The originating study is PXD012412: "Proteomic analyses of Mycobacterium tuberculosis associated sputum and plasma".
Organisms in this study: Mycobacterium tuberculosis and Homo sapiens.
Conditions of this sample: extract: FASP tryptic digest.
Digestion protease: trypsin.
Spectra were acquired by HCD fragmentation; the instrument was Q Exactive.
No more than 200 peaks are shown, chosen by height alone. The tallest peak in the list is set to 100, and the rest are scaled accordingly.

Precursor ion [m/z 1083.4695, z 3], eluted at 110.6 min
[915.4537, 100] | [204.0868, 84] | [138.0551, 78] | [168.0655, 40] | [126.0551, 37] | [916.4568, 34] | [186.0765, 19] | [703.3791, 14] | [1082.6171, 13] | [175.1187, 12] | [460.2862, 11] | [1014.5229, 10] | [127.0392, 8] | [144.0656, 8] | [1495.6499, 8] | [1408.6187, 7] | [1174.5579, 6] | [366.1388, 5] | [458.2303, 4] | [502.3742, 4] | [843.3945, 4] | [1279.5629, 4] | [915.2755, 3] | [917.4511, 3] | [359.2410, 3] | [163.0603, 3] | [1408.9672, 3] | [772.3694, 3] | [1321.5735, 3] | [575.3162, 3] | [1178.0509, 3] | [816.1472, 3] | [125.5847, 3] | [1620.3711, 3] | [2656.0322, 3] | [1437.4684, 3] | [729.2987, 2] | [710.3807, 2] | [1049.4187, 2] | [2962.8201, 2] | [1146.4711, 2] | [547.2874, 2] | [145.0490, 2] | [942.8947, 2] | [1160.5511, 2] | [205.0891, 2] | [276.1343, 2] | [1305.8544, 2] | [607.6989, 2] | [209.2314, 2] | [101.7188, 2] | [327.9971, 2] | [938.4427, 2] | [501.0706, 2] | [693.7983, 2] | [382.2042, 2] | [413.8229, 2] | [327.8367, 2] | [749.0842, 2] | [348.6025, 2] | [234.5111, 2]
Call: GLTFQQN(+892.32)ASSM(+15.99)C(+57.02)VPDQDTAIR with an M+1 precursor
Reliability: fairly high, 90%
Alternative assignments: none in contention
Molecular formula: C130H211N31O61S2
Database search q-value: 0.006
Neutral mass: 3247.387 Da (M+1 peak)
Interpreted peaks: 915.4537 [y8]; 204.0868 [oxonium HexNAc]; 138.0551 [oxonium HexNAc fragment]; 168.0655 [oxonium HexNAc-2H2O]; 916.4568 [y8 isotope]; 186.0765 [oxonium HexNAc-H2O]; 703.3791 [y6]; 175.1187 [y1]; 460.2862 [y4]; 1014.5229 [y9]; 144.0656 [oxonium HexNAc fragment]; 1495.6499 [y13]; 1408.6187 [y12]; 1174.5579 [y10]; 366.1388 [oxonium HexHexNAc]; 458.2303 [y8++]; 843.3945 [b8-NH3]; 1279.5629 [Y1++]; 359.2410 [y3]; 772.3694 [b7-NH3]; 1321.5735 [y11]; 575.3162 [y5]; 1178.0509 [Y0++]; 547.2874 [b5]; 205.0891 [oxonium HexNAc isotope]; 276.1343 [internal-FQ]